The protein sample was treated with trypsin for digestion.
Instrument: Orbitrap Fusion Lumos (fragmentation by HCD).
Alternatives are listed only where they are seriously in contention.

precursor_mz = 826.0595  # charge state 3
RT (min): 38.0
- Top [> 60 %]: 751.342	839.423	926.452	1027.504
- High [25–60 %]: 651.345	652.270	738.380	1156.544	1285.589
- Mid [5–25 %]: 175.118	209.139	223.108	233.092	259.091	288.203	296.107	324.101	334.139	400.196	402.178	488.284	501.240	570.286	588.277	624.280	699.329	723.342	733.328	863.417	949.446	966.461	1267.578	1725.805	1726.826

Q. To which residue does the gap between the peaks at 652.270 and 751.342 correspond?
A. The peaks are 99.072 apart, matching valine (V) with residue mass 99.068.

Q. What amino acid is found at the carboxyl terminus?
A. R = arginine.

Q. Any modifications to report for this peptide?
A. Yes. Mods: a diglycine remnant of ubiquitin on K9.

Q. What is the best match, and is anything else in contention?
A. {"YSTYHVPTK[GG]EETSTSYAELR": "99%"}

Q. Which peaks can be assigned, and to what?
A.
ion	m/z
y1 +R	175.118
y2 +L	288.203
y4 +AE	488.284
y5 +Y	651.345
y6 +S	738.380
y7 +T	839.423
y8 +S	926.452
y9 +T	1027.504
y10 +E	1156.544
y11 +E	1285.589
y14 +PTK[GG]	1725.805
y14²⁺	863.417
b5	652.270
b6 +V	751.342
b8 +PT	949.446
y11-H2O	1267.578
b2-H2O	233.092
b3-H2O	334.139
b6-H2O	733.328
a2	223.108
a5	624.280
a6	723.342
internal EE	259.091
internal YHV	400.196
internal TYH	402.178
internal PTK[GG]E	570.286
internal PTK[GG]EE	699.329